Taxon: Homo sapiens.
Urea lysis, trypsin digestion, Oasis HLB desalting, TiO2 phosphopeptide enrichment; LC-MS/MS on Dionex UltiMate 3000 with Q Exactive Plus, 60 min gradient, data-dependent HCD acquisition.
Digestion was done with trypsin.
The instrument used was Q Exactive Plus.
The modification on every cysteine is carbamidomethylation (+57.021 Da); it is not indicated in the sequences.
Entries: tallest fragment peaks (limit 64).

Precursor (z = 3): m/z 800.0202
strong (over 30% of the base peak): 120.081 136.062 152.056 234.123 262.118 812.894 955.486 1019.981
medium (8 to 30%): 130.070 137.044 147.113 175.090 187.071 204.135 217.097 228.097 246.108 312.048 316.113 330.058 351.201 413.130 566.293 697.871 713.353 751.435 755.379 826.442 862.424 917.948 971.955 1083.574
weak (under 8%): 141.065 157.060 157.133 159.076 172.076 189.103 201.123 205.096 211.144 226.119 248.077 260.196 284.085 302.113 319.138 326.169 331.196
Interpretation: NFGEEVDDES[Phospho]LKELFSQFGK 0.99
Modified residues: phosphorylation on S10
Precursor mass error: -1.1 ppm
Matched intensity: 60%
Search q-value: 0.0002
From protein: Polyadenylate-binding protein 4 (PABPC4, Q13310)
Location: 197-216
Organism: Homo sapiens
Stretches of unproven order: N1-F2, E4-L11, S16-Q17
Fragment matches:
y1: 147.113
y2: 204.135
y3: 351.201
y5: 566.293
y6: 713.353
y7: 826.442
y8: 955.486
y9: 1083.574
b2: 262.118
b3: 319.138
y12-H3PO4 2+: 697.871
y13-H3PO4 2+: 755.379
y14-H3PO4 2+: 812.894
y15-H3PO4 2+: 862.424
y18-H3PO4 2+: 1019.981
b3-NH3: 302.113
a2: 234.123
internal GE-CO: 159.076
internal GE: 187.071
internal FG: 205.096
internal GEE: 316.113
immonium F: 120.081